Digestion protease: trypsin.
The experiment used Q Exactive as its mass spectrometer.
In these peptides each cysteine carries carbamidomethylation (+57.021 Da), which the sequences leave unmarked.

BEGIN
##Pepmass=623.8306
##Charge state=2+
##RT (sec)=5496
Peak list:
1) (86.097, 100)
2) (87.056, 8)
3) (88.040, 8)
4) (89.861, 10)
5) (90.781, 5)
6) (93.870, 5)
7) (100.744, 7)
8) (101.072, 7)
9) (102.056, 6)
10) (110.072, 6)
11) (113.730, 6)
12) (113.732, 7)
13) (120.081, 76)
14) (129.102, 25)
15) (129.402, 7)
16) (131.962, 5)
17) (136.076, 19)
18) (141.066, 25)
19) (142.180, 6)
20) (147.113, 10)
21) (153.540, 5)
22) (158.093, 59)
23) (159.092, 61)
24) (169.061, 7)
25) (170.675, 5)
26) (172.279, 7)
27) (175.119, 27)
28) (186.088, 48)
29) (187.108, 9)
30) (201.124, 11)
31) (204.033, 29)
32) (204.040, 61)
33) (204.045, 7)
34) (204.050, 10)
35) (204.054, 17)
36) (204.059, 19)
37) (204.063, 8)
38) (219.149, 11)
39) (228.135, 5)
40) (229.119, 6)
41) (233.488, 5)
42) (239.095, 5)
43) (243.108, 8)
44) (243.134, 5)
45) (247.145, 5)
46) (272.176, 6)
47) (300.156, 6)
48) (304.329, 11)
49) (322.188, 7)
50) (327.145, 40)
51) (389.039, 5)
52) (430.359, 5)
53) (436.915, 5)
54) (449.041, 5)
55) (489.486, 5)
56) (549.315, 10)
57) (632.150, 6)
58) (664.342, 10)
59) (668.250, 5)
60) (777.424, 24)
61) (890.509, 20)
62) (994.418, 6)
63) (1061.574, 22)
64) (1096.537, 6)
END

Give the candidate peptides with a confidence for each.
NAGNLLDNLFR (confidence 0.99)

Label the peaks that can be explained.
ion	m/z
y(1)	175.119
y(2)	322.188
y(4)	549.315
y(5)	664.342
y(6)	777.424
y(7)	890.509
y(9)	1061.574
b(2)	186.088
b(3)	243.108
b(2)-NH3	169.061
a(1)	87.056
a(2)	158.093
internal-LD-CO	201.124
internal-NL	228.135
internal-LD	229.119
imm. L/I	86.097
imm. D	88.040
imm. F	120.081

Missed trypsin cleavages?
There are none.